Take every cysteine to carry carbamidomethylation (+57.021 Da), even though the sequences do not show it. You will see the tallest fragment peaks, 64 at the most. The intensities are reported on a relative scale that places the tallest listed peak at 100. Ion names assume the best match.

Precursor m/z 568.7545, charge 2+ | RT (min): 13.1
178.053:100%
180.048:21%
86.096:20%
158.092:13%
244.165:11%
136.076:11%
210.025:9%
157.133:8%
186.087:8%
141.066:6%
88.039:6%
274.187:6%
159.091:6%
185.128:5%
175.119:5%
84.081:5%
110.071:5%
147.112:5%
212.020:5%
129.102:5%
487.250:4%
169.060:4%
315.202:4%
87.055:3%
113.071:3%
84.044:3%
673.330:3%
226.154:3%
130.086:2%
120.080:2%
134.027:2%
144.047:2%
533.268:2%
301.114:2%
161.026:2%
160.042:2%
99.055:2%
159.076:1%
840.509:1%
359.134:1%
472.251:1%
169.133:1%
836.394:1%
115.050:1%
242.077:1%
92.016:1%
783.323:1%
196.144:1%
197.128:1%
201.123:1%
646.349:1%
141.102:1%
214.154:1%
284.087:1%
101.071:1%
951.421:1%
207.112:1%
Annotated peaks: y(1) +K at 147.11, y(2) +P at 244.17, y(3) +A at 315.20, y(5) +GD at 487.25, y(6) +W at 673.33, y(7) +Y at 836.39, y(8) +D at 951.42, b(2) +NA at 186.09, b(3) +D at 301.11, y(1)-18 at 129.10, y(1)-17 at 130.09, y(2)-18 at 226.15, b(2)-17 at 169.06, b(3)-17 at 284.09, a(1) at 87.06, a(2) at 158.09, int(WGD) at 359.13, imm(K-17) at 84.08, imm(D) at 88.04, imm(Y) at 136.08, imm(W) at 159.09
Match: NADYWGDAPK (confident)
Mods: none | Elemental formula: C51H69N13O17 | Monoisotopic mass: 1135.4934 Da | Error: +0.9 ppm | Intensity explained: 30% | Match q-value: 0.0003 | Neutral mass: 1135.494 Da | Stretches of unproven order: N1-A2, G6-D7

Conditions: Protein digestion was performed with trypsin. Instrument: Q Exactive; fragmentation: HCD.